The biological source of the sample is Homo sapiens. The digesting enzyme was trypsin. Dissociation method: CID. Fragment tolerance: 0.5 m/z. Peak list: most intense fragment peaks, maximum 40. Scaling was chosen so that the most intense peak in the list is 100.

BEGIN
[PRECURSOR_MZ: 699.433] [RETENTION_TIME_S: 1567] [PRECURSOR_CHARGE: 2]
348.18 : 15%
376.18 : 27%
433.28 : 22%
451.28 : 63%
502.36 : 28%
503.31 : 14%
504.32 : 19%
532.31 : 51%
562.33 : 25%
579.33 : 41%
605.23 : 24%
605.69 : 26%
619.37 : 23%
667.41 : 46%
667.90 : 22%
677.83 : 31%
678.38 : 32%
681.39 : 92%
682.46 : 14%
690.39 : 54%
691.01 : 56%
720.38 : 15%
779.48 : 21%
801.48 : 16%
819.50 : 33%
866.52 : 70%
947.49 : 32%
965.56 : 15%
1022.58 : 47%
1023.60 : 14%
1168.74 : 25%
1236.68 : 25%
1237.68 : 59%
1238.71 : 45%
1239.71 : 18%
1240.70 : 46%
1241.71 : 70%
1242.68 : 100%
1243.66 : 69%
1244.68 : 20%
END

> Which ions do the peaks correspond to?
451.28: y1 +K[TMTpro] | 579.33: y2 +Q | 678.38: y3 +V | 779.48: y4 +T | 866.52: y5 +S | 965.56: y6 +V | 1022.58: y7 +G | 376.18: b1 +[TMTpro]-A | 433.28: b2 +G | 532.31: b3 +V | 619.37: b4 +S | 720.38: b5 +T | 819.50: b6 +V | 947.49: b7 +Q | 562.33: y2-NH3 | 801.48: b6-H2O | 348.18: a1 | 504.32: a3 | 690.39: precursor-H2O^2 | 1023.60: y7 iso1

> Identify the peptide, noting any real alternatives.
[TMTpro]-AGVSTVQK[TMTpro]
Chance of being right: 99%

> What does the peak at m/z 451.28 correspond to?
m/z 451.28 corresponds to y1, i.e. the last residue (K), charge 1+.

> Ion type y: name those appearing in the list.
y1, y2, y3, y4, y5, y6 and y7.

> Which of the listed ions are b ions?
b1, b2, b3, b4, b5, b6 and b7.